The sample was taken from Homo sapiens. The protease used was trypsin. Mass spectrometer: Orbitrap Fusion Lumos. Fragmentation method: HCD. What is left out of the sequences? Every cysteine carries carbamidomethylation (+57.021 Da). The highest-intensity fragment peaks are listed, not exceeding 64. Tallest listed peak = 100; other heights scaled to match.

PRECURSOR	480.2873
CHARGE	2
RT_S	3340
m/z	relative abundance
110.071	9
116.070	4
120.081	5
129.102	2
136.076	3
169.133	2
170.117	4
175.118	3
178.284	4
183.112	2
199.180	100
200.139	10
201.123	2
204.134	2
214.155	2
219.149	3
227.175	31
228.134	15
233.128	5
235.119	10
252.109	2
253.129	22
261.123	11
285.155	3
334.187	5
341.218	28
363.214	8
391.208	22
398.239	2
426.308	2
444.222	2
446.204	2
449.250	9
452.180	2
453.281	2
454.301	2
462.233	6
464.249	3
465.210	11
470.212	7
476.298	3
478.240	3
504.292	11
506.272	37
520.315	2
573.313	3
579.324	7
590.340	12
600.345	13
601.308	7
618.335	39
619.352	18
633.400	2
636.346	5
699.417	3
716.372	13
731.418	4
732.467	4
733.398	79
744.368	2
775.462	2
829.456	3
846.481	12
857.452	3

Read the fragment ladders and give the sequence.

Neutral precursor mass: 958.560 Da, from m/z 480.2873 at charge 2+.

From the C-terminus, the y series, with water plus one proton (19.018) as its origin:
y1 116.070: +97.052 = P
y2 253.129: +137.059 = H
y4 449.250: +196.121 = a gap that fits P + V (order open)
y5 506.272: +57.022 = G
y6 619.352: +113.080 = L/I
y7 733.398: +114.046 = N
y8 846.481: +113.083 = L/I
Last y ion to MH+: 113.09 = L/I

We read the b series from the N-terminus, starting from a proton (1.007):
b2 227.175: +226.168 = a mass that would fit L/I + L/I
b3 341.218: +114.043 = N
b4 454.301: +113.083 = L/I

Together the steps give LLNLG[196.121 Da]HP, with each open stretch written as its mass. L stands for leucine or isoleucine, which have the same mass.

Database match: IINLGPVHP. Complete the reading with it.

196.121 Da is PV, whose residues add up to 196.121.
Calculated mass 958.560 Da; observed 958.560 Da.

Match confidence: 99%
Identified fragments: 199.180 -> a2, 733.398 -> y7, 506.272 -> y5, 227.175 -> b2, 341.218 -> b3, 253.129 -> y2, 391.208 -> internal GPVH, 619.352 -> y6, 228.134 -> internal IN, 716.372 -> y7-NH3, 846.481 -> y8, 200.139 -> internal IN-CO, 235.119 -> y2-H2O, 449.250 -> y4, 110.071 -> immonium H, 334.187 -> y3-H2O, 116.070 -> y1, 829.456 -> y8-NH3, 285.155 -> internal NLG, 426.308 -> a4, 454.301 -> b4, 398.239 -> internal INLG